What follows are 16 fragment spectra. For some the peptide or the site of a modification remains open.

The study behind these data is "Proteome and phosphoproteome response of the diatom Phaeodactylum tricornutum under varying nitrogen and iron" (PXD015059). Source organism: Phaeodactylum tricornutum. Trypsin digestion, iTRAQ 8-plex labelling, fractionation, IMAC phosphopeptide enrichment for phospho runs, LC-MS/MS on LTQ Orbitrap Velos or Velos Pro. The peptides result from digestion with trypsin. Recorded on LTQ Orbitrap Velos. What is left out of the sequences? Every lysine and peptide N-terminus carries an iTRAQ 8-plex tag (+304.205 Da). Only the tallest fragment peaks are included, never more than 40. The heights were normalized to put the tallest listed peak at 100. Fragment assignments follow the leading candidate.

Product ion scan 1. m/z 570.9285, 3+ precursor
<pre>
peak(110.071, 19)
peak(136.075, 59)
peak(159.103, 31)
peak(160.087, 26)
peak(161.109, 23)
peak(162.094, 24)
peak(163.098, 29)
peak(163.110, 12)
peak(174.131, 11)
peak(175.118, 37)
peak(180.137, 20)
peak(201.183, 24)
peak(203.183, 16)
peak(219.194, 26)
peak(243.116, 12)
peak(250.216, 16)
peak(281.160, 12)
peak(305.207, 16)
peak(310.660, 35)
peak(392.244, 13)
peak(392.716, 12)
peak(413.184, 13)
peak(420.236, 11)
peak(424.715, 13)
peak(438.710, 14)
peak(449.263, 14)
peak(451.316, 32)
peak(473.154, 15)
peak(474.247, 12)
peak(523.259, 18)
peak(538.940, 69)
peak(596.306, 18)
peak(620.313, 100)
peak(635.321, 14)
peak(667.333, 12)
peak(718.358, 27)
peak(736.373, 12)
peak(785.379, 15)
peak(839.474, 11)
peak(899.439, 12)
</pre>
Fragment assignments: 175.118 (y1+) | 523.259 (y4+) | 620.313 (y5+) | 310.660 (y5++) | 392.244 (b1+) | 449.263 (b2+) | 596.306 (b3+) | 667.333 (b4+) | 136.075 (imm Y)
Likeliest peptide: SGM[+15.9949]ATS[+79.9663]GVPANYR
ID confidence: moderate, 70%
Competing matches: SGM[+15.9949]AT[+79.9663]SGVPANYR [very weak, 30%]
These differ only in where the modification sits.
From protein: Uncharacterized protein (PHATRDRAFT_47648, B7G4E3)
Species: Phaeodactylum tricornutum

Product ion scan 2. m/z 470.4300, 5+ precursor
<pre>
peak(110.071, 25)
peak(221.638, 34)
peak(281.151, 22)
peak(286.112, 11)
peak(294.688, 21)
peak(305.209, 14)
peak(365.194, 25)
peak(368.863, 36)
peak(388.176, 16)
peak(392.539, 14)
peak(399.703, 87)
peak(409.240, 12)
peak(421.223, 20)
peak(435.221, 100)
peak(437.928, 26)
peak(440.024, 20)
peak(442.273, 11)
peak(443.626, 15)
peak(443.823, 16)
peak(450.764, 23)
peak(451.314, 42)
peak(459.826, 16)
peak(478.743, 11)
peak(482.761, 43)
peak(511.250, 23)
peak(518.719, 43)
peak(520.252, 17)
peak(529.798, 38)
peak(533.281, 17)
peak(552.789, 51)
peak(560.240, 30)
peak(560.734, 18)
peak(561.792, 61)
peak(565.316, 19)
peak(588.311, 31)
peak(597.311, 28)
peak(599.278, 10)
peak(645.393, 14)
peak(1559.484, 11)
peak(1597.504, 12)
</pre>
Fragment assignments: 451.314 (y1+) | 294.688 (y2++) | 645.393 (y3+) | 409.240 (y5++) | 482.761 (y6++) | 533.281 (y7++) | 561.792 (y8++) | 597.311 (y9++) | 442.273 (b1+) | 221.638 (b1++) | 365.194 (b4++) | 529.798 (y8-CH4SO++) | 552.789 (y8-H2O++) | 565.316 (y9-CH4SO++) | 588.311 (y9-H2O++) | 399.703 (b5-H3PO4++) | 435.221 (b6-H3PO4++) | 478.743 (b7-H3PO4++) | 518.719 (b7-H2O++) | 110.071 (imm H) | 305.209 (intact tag)
Likeliest peptide: HATDS[+79.9663]ASTAGTM[+15.9949]ATGHK
ID confidence: strong, 95%
Competing matches: none
PTMs: phosphorylation on S5 and oxidation on M12
Molecular formula: C79[13C]14H155N28[15N]2O36PS
Backbone bonds with an ion: 10 of 16
From protein: alkaline phosphatase (PHATRDRAFT_49678, B7GBF3)
Species: Phaeodactylum tricornutum

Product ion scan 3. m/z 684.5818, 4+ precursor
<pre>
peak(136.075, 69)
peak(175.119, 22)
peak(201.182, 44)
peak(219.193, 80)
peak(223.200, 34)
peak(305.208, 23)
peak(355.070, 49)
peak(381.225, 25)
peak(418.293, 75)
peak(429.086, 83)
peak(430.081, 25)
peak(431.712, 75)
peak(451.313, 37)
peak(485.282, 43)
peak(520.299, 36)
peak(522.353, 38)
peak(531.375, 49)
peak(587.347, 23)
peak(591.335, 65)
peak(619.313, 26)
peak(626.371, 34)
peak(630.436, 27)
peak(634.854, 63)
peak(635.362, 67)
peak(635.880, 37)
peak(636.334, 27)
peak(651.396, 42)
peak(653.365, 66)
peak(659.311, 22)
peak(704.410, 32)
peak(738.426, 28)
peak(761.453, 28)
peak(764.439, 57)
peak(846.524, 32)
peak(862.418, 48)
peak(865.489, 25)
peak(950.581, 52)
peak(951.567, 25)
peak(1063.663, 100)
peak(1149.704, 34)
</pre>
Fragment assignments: 175.119 (y1+) | 485.282 (y5+) | 862.418 (y8+) | 431.712 (y8++) | 520.299 (b3+) | 591.335 (b4+) | 761.453 (b6+) | 764.439 (y8-H3PO4+) | 865.489 (y9-H3PO4+) | 636.334 (y13-H3PO4++) | 136.075 (imm Y)
Likeliest peptide: GGTALGSSSSAADATAYTPLS[+79.9663]PAAAR
ID confidence: strong, 90%
Competing matches: none
PTMs: phosphorylation on S21
Molecular formula: C105[13C]7H184N32[15N]O44P
Backbone bonds with an ion: 6 of 25
From protein: C2H2-type domain-containing protein (PTTT1_LOCUS8140, A0A8J9S3P4)
Species: Phaeodactylum tricornutum

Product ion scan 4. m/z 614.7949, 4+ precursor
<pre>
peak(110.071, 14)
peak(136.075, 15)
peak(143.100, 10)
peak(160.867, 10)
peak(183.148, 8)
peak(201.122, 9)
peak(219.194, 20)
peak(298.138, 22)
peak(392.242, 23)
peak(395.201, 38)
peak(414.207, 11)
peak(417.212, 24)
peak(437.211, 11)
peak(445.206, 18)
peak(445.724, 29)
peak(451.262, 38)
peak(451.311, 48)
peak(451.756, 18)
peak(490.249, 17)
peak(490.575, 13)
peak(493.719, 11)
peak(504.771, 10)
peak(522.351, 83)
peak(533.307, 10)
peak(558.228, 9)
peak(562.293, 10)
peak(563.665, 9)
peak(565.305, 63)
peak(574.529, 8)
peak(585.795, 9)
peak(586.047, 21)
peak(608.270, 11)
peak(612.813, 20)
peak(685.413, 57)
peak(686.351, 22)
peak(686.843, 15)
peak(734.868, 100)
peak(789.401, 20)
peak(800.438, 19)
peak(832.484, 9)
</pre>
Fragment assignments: 451.311 (y1+) | 522.351 (y2+) | 685.413 (y3+) | 800.438 (y4+) | 504.771 (y6++) | 562.293 (y7++) | 612.813 (y8++) | 686.351 (y9++) | 734.868 (y10++) | 490.249 (y10+++) | 392.242 (b1+) | 789.401 (b5-H3PO4+) | 110.071 (imm H) | 136.075 (imm Y)
Likeliest peptide: SVS[+79.9663]NDTPFTDAHDYAK
ID confidence: strong, 95%
Competing matches: none
PTMs: phosphorylation on S3
Molecular formula: C90[13C]14H159N26[15N]2O38P
Backbone bonds with an ion: 10 of 15
From protein: Cyclic nucleotide-binding domain-containing protein (PTTT1_LOCUS48088, A0A8J9T5M9)
Species: Phaeodactylum tricornutum

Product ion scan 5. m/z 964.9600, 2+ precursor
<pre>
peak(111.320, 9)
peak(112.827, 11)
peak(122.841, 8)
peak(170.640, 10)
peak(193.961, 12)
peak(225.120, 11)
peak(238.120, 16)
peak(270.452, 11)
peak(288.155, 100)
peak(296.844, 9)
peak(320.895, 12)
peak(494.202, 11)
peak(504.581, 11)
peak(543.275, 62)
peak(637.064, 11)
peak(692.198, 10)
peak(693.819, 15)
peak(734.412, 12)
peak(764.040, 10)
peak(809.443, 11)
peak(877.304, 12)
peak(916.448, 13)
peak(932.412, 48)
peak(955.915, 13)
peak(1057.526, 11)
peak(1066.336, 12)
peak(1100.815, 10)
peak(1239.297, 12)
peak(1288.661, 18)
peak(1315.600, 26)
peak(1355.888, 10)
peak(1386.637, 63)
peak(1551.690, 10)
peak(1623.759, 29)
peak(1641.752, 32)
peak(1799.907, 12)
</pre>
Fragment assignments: 288.155 (y3+) | 543.275 (y6+) | 1057.526 (b8+) | 1315.600 (b10+) | 1386.637 (b11+) | 1641.752 (b14+) | 1288.661 (b11-H3PO4+) | 1623.759 (b14-H2O+)
Likeliest peptide: GTGGSS[+79.9663]LLEEAPSAPTA
ID confidence: weak, 55%
Competing matches: GTGGS[+79.9663]SLLEEAPSAPTA [very weak, 30%]; none of these [very weak, 15%]
These differ only in where the modification sits.
From protein: Uncharacterized protein (PTTT1_LOCUS34483, A0A8J9T7V8)
Species: Phaeodactylum tricornutum

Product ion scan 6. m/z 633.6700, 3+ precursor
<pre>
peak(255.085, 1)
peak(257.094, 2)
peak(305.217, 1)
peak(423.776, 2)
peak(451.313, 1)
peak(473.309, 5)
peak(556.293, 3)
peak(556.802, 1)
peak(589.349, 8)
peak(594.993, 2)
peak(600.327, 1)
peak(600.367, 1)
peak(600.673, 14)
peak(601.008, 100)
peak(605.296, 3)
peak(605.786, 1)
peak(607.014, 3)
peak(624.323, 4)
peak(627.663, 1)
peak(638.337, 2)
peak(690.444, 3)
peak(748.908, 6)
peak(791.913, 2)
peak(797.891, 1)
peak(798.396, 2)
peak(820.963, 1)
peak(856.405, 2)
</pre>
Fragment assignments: 451.313 (y1+) | 690.444 (y4+) | 423.776 (y5++) | 473.309 (y6++) | 556.802 (y7++) | 638.337 (y8++) | 624.323 (b3+) | 605.296 (b7++) | 589.349 (y8-H3PO4++) | 856.405 (b5-H3PO4+) | 556.293 (b7-H3PO4++) | 601.008 (prec-H3PO4+++) | 627.663 (prec-H2O+++)
Likeliest peptide: GFDYS[+79.9663]VRPAAK
ID confidence: very strong, 99%
Competing matches: none
PTMs: phosphorylation on S5
Molecular formula: C69[13C]14H132N21[15N]2O25P
Backbone bonds with an ion: 6 of 10
From protein: TFIIS N-terminal domain-containing protein (PTTT1_LOCUS54188, A0A8J9XAK2)
Species: Phaeodactylum tricornutum

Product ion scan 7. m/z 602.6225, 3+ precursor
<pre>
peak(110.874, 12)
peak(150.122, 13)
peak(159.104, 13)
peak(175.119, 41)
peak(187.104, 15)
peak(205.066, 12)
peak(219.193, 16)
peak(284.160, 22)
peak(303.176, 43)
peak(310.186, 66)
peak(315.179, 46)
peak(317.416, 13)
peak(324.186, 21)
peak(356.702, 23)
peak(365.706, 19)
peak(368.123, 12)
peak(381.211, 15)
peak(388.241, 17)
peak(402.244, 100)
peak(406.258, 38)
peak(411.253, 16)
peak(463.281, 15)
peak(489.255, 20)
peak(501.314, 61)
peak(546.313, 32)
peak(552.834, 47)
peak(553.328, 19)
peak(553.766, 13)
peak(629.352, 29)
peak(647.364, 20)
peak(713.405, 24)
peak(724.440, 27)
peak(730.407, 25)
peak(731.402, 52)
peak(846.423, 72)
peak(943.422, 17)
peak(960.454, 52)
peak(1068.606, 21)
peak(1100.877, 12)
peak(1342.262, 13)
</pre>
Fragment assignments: 175.119 (y1+) | 303.176 (y2+) | 402.244 (y3+) | 501.314 (y4+) | 731.402 (y6+) | 846.423 (y7+) | 406.258 (b1+) | 463.281 (b2+) | 546.313 (b3-H3PO4+) | 647.364 (b4-H3PO4+)
Likeliest peptide: TGT[+79.9663]TTNDETVVQR
ID confidence: strong, 85%
Competing matches: TGTT[+79.9663]TNDETVVQR [very weak, 10%]
These differ only in where the modification sits.
PTMs: phosphorylation on T3
Molecular formula: C63[13C]7H121N21[15N]O31P
Backbone bonds with an ion: 8 of 12
From protein: Uncharacterized protein (PTTT1_LOCUS3640, A0A8J9X0G5)
Species: Phaeodactylum tricornutum

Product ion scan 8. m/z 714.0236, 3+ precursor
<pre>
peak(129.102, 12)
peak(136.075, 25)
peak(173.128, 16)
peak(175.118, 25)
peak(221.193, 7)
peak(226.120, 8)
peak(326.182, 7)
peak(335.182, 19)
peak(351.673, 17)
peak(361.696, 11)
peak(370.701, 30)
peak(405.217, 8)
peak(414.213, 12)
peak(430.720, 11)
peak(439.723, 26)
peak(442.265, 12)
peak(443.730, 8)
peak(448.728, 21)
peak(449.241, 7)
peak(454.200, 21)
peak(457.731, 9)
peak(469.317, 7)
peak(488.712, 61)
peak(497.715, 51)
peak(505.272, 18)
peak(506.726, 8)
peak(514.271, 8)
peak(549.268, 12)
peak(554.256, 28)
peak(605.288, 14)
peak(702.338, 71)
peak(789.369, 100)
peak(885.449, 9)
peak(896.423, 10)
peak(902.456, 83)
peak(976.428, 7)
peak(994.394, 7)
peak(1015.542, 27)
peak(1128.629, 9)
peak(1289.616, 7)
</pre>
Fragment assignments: 175.118 (y1+) | 605.288 (y5+) | 702.338 (y6+) | 351.673 (y6++) | 789.369 (y7+) | 902.456 (y8+) | 1015.542 (y9+) | 1128.629 (y10+) | 442.265 (b1+) | 506.726 (b7++) | 335.182 (b4-H3PO4++) | 370.701 (b5-H3PO4++) | 414.213 (b6-H3PO4++) | 454.200 (b6-H2O++) | 457.731 (b7-H3PO4++) | 497.715 (b7-H2O++) | 514.271 (b8-H3PO4++) | 554.256 (b8-H2O++)
Likeliest peptide: HGTS[+79.9663]ASSLLLSPTEAER
ID confidence: moderate, 70%
Competing matches: HGT[+79.9663]SASSLLLSPTEAER [very weak, 25%]
These differ only in where the modification sits.
From protein: Pentatricopeptide repeat-containing protein (PTTT1_LOCUS51630, A0A8J9SI70)
Species: Phaeodactylum tricornutum

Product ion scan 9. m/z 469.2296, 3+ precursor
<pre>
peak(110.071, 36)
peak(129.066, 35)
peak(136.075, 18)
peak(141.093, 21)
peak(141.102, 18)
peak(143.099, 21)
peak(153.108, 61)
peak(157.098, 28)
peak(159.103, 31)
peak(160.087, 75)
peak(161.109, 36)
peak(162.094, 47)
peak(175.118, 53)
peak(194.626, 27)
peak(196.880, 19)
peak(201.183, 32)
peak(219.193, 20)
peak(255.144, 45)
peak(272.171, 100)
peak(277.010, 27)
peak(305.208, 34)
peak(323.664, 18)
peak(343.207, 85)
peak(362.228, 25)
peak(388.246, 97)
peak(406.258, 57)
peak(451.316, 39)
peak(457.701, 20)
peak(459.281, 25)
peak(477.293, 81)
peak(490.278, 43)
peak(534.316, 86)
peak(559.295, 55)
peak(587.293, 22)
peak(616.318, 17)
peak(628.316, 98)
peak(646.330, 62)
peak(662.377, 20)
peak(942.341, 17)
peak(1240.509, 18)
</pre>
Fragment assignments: 175.118 (y1+) | 272.171 (y2+) | 343.207 (y3+) | 490.278 (y4+) | 406.258 (b1+) | 477.293 (b2+) | 534.316 (b3+) | 662.377 (b4+) | 255.144 (y2-NH3+) | 559.295 (y5-H3PO4+) | 646.330 (y6-H3PO4+) | 323.664 (y6-H3PO4++) | 459.281 (b2-H2O+) | 129.066 (AG internal)
Likeliest peptide: TAGQSS[+79.9663]FAPR
ID confidence: strong, 95%
Competing matches: none
PTMs: phosphorylation on S6
Molecular formula: C50[13C]7H93N17[15N]O21P
Backbone bonds with an ion: 8 of 9
From protein: Uncharacterized protein (PTTT1_LOCUS2163, A0A8J9SDD9)
Species: Phaeodactylum tricornutum

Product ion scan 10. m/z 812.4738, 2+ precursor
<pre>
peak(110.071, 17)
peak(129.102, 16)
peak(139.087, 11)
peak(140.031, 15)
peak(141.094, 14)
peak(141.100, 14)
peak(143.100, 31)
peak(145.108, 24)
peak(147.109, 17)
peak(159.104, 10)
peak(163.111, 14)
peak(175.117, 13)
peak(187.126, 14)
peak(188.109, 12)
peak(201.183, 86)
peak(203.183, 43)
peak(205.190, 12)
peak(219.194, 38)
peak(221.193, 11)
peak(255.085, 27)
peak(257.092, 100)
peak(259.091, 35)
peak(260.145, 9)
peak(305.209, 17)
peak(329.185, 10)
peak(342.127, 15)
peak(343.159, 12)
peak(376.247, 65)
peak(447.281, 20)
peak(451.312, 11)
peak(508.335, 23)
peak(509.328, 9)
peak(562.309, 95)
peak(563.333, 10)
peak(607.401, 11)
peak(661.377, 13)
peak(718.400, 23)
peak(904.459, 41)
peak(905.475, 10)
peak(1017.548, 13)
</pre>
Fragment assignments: 451.312 (y1+) | 508.335 (y2+) | 607.401 (y3+) | 376.247 (b1+) | 447.281 (b2+) | 562.309 (b3+) | 661.377 (b4+) | 718.400 (b5+) | 904.459 (b7+) | 1017.548 (b8+) | 343.159 (ADVG internal) | 305.209 (intact tag)
Likeliest peptide: AADVGADLVGK
ID confidence: very strong, 99%
Competing matches: none
PTMs: only the fixed ones
Molecular formula: C57[13C]14H122N18[15N]2O22
Backbone bonds with an ion: 9 of 10
From protein: H(+)-exporting diphosphatase (PTTT1_LOCUS30833, A0A8J9TQE2)
Species: Phaeodactylum tricornutum

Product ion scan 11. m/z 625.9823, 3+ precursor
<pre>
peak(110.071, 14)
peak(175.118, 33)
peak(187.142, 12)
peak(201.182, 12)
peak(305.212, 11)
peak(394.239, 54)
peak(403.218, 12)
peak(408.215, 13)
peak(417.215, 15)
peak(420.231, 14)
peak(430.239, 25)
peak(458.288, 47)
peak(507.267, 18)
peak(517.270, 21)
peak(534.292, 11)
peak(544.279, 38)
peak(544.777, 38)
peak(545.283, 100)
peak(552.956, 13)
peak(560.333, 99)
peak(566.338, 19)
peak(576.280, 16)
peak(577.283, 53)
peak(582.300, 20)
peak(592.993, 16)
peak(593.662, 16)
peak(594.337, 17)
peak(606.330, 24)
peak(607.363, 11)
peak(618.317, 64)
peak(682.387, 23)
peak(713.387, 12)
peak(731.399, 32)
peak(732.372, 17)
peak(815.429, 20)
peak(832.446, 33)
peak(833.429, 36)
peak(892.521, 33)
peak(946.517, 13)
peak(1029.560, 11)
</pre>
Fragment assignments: 175.118 (y1+) | 430.239 (y4+) | 517.270 (y5+) | 618.317 (y6+) | 731.399 (y7+) | 832.446 (y8+) | 507.267 (b2+) | 606.330 (b3+) | 713.387 (y7-H2O+) | 408.215 (y8-NH3++) | 1029.560 (y10-NH3+) | 732.372 (b5-H3PO4+) | 833.429 (b6-H3PO4+) | 946.517 (b7-H3PO4+) | 403.218 (TLTS internal) | 305.212 (intact tag)
Likeliest peptide: DSVGS[+79.9663]TLTLTSPTGR
ID confidence: strong, 90%
Competing matches: DSVGST[+79.9663]LTLTSPTGR [very weak, 10%]
These differ only in where the modification sits.
PTMs: phosphorylation on S5
Molecular formula: C68[13C]7H131N21[15N]O31P
Backbone bonds with an ion: 8 of 14
From protein: Uncharacterized protein (PHATR_33579, B5Y5P2)
Species: Phaeodactylum tricornutum

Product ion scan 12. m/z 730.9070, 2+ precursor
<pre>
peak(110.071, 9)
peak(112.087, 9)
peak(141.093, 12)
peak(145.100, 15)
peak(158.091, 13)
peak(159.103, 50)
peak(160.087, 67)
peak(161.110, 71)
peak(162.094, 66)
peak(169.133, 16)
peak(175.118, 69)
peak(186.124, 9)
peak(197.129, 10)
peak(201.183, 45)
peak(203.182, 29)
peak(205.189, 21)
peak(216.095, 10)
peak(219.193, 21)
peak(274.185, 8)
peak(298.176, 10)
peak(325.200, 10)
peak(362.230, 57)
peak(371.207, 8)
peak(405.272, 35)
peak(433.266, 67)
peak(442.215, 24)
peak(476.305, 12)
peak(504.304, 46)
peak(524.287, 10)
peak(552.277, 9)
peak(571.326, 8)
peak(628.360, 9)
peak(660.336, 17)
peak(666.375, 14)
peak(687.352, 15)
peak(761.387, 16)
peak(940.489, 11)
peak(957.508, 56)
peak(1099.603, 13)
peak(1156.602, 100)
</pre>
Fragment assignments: 175.118 (y1+) | 274.185 (y2+) | 660.336 (y6+) | 761.387 (y7+) | 957.508 (y9+) | 362.230 (b1+) | 433.266 (b2+) | 504.304 (b3+) | 158.091 (y1-NH3+) | 371.207 (y3-NH3+) | 940.489 (y9-NH3+) | 405.272 (a2+) | 476.305 (a3+) | 298.176 (PVT internal) | 112.087 (imm R-NH3)
Likeliest peptide: GAAPVTGNTNVR
ID confidence: very strong, 99%
Competing matches: none
PTMs: only the fixed ones
Molecular formula: C54[13C]7H105N20[15N]O20
Backbone bonds with an ion: 7 of 11
From protein: Mechanosensitive ion channel MscS domain-containing protein (PHATRDRAFT_44310, B7FTN4)
Species: Phaeodactylum tricornutum

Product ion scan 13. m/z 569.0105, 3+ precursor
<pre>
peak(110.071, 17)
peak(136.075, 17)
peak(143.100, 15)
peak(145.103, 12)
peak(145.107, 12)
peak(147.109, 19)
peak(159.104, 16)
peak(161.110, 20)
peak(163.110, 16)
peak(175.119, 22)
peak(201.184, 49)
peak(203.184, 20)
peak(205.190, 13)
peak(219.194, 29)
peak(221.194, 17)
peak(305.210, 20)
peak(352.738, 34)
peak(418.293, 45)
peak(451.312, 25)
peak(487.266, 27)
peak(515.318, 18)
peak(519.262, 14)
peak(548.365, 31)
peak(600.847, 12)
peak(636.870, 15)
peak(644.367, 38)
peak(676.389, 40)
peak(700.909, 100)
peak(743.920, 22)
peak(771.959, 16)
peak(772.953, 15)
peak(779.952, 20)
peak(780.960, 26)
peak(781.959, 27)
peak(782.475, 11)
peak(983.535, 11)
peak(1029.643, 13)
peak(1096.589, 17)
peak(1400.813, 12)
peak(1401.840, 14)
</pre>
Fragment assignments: 451.312 (y1+) | 548.365 (y2+) | 352.738 (y3++) | 1029.643 (y6+) | 515.318 (y6++) | 600.847 (y8++) | 644.367 (y9++) | 418.293 (b1+) | 676.389 (b4+) | 983.535 (b7-H2O+) | 305.210 (intact tag)
Likeliest peptide: LSGNPLDRPK
ID confidence: very strong, 99%
Competing matches: none
PTMs: only the fixed ones
Molecular formula: C61[13C]14H129N21[15N]2O21
Backbone bonds with an ion: 6 of 9
From protein: Heat shock protein Hsp70 (HSP70F, B7GE61)
Species: Phaeodactylum tricornutum

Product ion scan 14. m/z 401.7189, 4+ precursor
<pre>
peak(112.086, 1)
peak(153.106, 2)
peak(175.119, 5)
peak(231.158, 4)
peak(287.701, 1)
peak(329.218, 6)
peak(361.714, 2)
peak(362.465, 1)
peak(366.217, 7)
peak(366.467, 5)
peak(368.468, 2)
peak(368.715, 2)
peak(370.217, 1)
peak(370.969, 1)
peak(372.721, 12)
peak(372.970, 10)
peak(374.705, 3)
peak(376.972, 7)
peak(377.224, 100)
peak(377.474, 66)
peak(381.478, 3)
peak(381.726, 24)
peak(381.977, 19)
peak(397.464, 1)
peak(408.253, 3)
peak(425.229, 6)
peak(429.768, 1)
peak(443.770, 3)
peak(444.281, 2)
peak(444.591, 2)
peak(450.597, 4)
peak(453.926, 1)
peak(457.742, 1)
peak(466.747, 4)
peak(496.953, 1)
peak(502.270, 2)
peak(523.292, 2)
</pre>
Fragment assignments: 175.119 (y1+) | 374.705 (y7++) | 425.229 (y8++) | 231.158 (b1++) | 287.701 (b2++) | 502.270 (y4-NH3+) | 466.747 (y9-H3PO4++) | 523.292 (y10-H3PO4++) | 329.218 (b3-H3PO4++) | 408.253 (b5-H3PO4++) | 443.770 (b6-H3PO4++) | 377.224 (prec-H3PO4++++) | 397.464 (prec-NH3++++) | 112.086 (imm R-NH3) | 377.474 (prec-H3PO4++++ 13C)
Likeliest peptide: RLT[+79.9663]TGATSTRR
ID confidence: strong, 95%
Competing matches: RLTT[+79.9663]GATSTRR [very weak, 5%]
These differ only in where the modification sits.
PTMs: phosphorylation on T3
Molecular formula: C55[13C]7H115N23[15N]O23P
Backbone bonds with an ion: 5 of 10
From protein: Uncharacterized protein (PHATRDRAFT_48195, B7G6B0)
Species: Phaeodactylum tricornutum

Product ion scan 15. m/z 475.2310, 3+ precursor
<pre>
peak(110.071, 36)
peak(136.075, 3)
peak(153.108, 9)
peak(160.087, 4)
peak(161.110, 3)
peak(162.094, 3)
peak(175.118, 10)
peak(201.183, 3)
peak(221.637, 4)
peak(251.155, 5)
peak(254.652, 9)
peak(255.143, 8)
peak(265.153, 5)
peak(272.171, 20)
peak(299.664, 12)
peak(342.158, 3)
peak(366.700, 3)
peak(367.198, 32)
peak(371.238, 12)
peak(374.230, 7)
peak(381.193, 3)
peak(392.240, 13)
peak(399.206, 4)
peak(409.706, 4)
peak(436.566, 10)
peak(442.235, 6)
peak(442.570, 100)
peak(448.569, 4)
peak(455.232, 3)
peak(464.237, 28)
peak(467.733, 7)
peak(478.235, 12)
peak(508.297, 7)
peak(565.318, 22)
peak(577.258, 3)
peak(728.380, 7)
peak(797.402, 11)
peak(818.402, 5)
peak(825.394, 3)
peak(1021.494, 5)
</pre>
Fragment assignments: 175.118 (y1+) | 272.171 (y2+) | 371.238 (y3+) | 508.297 (y4+) | 254.652 (y4++) | 565.318 (y5+) | 728.380 (y6+) | 392.240 (b1+) | 265.153 (b2++) | 255.143 (y2-NH3+) | 797.402 (y7-H3PO4+) | 399.206 (y7-H3PO4++) | 467.733 (y8-H3PO4++) | 299.664 (b3-H3PO4++) | 381.193 (b4-H3PO4++) | 818.402 (b5-H3PO4+) | 409.706 (b5-H3PO4++) | 478.235 (b6-H3PO4++) | 442.570 (prec-H3PO4+++) | 110.071 (imm H) | 136.075 (imm Y)
Likeliest peptide: SHS[+79.9663]YGHVPR
ID confidence: very strong, 99%
Competing matches: none
PTMs: phosphorylation on S3
Molecular formula: C52[13C]7H91N19[15N]O19P
Backbone bonds with an ion: 8 of 8
From protein: Uncharacterized protein (PHATRDRAFT_45204, B7FWU1)
Species: Phaeodactylum tricornutum

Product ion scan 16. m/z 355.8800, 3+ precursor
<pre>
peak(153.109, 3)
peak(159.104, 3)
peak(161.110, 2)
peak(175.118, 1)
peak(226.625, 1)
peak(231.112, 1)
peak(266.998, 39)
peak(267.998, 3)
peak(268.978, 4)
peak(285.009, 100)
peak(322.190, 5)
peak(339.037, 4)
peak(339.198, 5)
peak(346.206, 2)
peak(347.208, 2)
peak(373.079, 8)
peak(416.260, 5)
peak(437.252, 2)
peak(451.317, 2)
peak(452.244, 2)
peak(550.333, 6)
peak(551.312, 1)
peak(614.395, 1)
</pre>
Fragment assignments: 175.118 (y1+) | 416.260 (y4+) | 614.395 (y6+) | 452.244 (b1+) | 551.312 (b2+)
Likeliest peptide: M[+15.9949]VVIAGR
ID confidence: strong, 90%
Competing matches: none
PTMs: oxidation on M1
Molecular formula: C39[13C]7H84N13[15N]O12S
Backbone bonds with an ion: 4 of 6
From protein: Pyruvate kinase (PK4, Q2TSW7)
Species: Phaeodactylum tricornutum